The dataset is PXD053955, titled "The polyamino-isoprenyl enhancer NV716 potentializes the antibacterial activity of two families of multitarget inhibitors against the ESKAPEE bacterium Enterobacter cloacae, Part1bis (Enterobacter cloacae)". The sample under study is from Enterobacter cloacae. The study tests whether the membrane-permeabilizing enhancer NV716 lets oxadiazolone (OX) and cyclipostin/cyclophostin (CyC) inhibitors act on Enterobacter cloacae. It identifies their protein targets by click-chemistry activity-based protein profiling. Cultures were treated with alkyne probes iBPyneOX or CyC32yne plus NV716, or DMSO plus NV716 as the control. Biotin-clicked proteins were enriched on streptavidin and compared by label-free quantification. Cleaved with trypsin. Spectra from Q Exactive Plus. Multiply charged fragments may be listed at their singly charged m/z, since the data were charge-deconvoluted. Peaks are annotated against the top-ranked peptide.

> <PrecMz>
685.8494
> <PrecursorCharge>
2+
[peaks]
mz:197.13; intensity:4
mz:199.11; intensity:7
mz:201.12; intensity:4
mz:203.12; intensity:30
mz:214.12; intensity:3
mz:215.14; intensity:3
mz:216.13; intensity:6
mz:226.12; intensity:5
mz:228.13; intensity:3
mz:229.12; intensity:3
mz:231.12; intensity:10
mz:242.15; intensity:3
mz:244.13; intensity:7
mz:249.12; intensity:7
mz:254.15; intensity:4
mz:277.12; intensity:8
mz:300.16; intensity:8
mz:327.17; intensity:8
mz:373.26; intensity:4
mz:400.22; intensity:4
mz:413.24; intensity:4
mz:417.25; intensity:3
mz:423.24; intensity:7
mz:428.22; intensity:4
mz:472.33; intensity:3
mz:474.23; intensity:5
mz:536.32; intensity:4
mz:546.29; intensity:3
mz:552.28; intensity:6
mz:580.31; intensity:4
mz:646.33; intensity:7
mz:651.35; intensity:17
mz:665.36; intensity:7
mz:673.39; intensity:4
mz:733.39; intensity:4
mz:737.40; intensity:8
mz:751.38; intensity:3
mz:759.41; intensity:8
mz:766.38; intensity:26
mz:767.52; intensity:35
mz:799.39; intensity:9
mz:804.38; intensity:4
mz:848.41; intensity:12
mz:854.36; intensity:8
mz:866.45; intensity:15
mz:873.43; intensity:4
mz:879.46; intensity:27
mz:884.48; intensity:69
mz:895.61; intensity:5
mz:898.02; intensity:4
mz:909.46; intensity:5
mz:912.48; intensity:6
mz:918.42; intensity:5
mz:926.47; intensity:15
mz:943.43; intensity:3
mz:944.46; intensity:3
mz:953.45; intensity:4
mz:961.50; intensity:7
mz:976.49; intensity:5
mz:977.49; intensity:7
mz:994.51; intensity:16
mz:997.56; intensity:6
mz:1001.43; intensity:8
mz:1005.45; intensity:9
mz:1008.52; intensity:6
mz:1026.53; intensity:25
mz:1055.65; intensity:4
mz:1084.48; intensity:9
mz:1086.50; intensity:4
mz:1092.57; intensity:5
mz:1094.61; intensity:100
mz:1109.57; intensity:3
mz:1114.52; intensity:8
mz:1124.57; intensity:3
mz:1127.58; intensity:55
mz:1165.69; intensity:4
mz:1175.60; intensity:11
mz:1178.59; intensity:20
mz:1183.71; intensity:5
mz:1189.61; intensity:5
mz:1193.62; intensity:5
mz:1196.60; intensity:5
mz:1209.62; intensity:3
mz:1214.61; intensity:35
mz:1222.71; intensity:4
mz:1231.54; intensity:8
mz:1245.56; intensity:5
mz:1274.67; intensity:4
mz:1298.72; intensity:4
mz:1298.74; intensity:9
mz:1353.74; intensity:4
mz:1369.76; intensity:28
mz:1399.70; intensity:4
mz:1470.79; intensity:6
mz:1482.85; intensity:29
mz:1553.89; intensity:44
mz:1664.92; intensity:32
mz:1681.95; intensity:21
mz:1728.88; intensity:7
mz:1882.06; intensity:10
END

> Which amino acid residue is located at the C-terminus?
The residue is arginine (R).

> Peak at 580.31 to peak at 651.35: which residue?
Delta = 71.04; match: alanine (A) (residue mass 71.04).

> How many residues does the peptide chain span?
It contains 11 residues.

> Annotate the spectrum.
y3 at 417.25 | y4 at 580.31 | y5 at 651.35 | y6 at 766.38 | y7 at 879.46 | y8 at 1026.53 | y9 at 1127.58 | y10 at 1214.61 | b2 at 244.13 | b10 at 1196.60 | y3-NH3 at 400.22 | y8-H2O at 1008.52 | y9-H2O at 1109.57 | b2-H2O at 226.12 | b3-H2O at 327.17 | b4-H2O at 474.23 | b10-H2O at 1178.59 | a2 at 216.13 | int(LDA) at 300.16

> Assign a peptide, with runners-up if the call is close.
[Carbamidomethyl]-VSTFLDAYIER - good, 85%

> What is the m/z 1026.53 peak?
The signal at m/z 1026.53 is annotated y8: the last 8 residues (FLDAYIER), charge 1+.

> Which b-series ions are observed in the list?
b2 and b10.

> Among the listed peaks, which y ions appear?
y3, y4, y5, y6, y7, y8, y9 and y10.